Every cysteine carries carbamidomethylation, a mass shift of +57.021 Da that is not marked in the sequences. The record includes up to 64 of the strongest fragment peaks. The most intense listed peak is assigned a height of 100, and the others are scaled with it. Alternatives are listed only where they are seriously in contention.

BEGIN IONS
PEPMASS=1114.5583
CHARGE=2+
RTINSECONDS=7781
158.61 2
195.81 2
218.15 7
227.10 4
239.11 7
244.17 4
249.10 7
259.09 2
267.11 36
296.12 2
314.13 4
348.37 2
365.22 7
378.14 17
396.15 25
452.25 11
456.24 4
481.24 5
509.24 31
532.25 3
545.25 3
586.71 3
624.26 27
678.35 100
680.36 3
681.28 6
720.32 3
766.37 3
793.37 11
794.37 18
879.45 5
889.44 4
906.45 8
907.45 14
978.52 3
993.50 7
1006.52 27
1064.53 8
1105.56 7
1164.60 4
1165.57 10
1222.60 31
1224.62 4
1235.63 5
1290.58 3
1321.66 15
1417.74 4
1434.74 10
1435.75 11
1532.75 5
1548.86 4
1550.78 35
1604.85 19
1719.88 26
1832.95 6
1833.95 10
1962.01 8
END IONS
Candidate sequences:
- HEEIN[Deamidated]GLLVGTASLDPESFAK, 99%
Modifications: deamidation on N5 | Calculated monoisotopic mass: 2227.1008 Da | Mass error: +0.5 ppm | Share of listed intensity explained: 93% | Bond coverage: 17 of 20 | Taxon: Aquifex aeolicus
Marked peaks:
y2 218.15
y3 365.22
y4 452.25
y6 678.35
y7 793.37
y8 906.45
y9 993.50
y10 1064.53
y11 1165.57
y12 1222.60
y13 1321.66
y14 1434.74
y16 1604.85
y17 1719.88
y18 1832.95
y19 1962.01
b2 267.11
b3 396.15
b4 509.24
b5 624.26
b6 681.28
b7 794.37
b8 907.45
b9 1006.52
b11 1164.60
b12 1235.63
b14 1435.75
b15 1550.78
b2-H2O 249.10
b3-H2O 378.14
b8-H2O 889.44
b14-H2O 1417.74
b15-H2O 1532.75
a2 239.11
a4 481.24
a8 879.45
precursor-H2O(2+) 1105.56
int. PE 227.10
int. EE 259.09
int. PES-H2O 296.12
int. PES 314.13
y18 M+1 1833.95

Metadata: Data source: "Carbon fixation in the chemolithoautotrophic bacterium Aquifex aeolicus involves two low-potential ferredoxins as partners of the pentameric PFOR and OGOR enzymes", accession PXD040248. organism=Aquifex aeolicus. Conditions of this sample: strain: VF5; material: cells; medium: SME mineral medium with H2/CO2 and thiosulfate; time: late exponential phase; extract: soluble fraction. Digestion: trypsin. The fragmentation method was HCD, and the measurements were made on Q Exactive.